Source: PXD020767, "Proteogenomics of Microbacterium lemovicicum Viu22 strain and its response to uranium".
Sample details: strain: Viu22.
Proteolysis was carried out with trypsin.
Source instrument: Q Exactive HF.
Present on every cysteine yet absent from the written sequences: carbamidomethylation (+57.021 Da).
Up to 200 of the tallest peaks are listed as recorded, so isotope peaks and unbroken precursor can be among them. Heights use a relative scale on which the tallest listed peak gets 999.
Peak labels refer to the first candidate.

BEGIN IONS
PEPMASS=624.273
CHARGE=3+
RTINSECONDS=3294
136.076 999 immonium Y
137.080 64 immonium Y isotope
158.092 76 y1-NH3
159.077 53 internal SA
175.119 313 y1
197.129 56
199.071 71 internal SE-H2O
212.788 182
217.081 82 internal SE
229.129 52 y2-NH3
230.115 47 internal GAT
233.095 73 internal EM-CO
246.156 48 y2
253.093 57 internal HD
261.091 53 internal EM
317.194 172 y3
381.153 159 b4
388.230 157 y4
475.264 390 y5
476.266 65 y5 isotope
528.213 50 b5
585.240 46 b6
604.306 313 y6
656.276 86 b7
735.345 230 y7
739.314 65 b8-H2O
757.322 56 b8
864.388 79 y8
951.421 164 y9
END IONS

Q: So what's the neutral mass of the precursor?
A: The neutral mass is 1869.797 Da, from (m/z − 1.00728) × 3.

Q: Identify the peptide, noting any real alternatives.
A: AGHDFGATYSEMESAAAR - high

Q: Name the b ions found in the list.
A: b4, b5, b6, b7 and b8.